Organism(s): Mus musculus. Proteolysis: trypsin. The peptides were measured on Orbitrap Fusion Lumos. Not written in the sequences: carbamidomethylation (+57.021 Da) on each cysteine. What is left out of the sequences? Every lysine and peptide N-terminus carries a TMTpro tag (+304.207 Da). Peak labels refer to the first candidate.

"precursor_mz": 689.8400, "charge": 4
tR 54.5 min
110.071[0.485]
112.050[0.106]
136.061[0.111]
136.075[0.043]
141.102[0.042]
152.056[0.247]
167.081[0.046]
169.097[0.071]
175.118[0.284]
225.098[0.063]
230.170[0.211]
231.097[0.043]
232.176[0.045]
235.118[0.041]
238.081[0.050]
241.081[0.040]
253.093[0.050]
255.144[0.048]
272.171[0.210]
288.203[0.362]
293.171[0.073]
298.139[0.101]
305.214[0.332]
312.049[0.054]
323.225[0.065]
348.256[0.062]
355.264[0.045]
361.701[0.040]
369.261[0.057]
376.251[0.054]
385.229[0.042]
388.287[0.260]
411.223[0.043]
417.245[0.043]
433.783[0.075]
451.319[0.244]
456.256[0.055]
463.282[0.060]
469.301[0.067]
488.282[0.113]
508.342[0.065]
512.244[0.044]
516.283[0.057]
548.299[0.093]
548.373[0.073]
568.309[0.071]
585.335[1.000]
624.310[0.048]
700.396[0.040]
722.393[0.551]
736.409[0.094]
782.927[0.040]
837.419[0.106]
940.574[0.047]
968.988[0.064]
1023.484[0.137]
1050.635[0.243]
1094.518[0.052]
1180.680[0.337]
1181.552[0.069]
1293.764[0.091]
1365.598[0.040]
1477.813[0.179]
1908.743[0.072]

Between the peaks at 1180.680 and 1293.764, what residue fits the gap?
The observed gap, 113.084, agrees with the residue mass of leucine or isoleucine (L/I), 113.084.

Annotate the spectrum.
| m/z | ion |
|---|---|
| 175.12 | y1 +R |
| 288.20 | y2 +L |
| 417.25 | y3 +E |
| 488.28 | y4 +A |
| 585.34 | y5 +P |
| 293.17 | y5++ |
| 722.39 | y6 +H |
| 361.70 | y6++ |
| 837.42 | y7 +D |
| 1023.48 | y9 +GE |
| 512.24 | y9++ |
| 1094.52 | y10 +A |
| 1181.55 | y11 +S |
| 369.26 | b1++ +K |
| 433.78 | b2++ +E |
| 469.30 | b3++ +A |
| 1180.68 | b5 +NE |
| 1293.76 | b6 +L |
| 568.31 | y5-NH3 |
| 1365.60 | y13-H3PO4 |
| 1477.81 | b8-H3PO4 |
| 782.93 | b9-H3PO4++ |
| 968.99 | b13-H3PO4++ |
| 141.10 | internal PA-CO |
| 169.10 | internal PA |
| 225.10 | internal DH-CO |
| 235.12 | internal HP |
| 253.09 | internal DH |
| 298.14 | internal PAE |
| 411.22 | internal PAEL |
| 110.07 | immonium H |
| 305.21 | whole tag |

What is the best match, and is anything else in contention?
KEANELS[Phospho]DSAGEDHPAELR
Probability correct: 95%

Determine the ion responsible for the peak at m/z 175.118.
m/z 175.118 corresponds to y1, i.e. the last residue (R), charge 1+.

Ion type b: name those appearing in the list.
b1, b2, b3, b5 and b6.

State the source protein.
ATPase MORC2A (Morc2a, Q69ZX6), residues 769 to 787.

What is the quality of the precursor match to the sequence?
The m/z calculates to 689.8401, so the error is -0.1 ppm.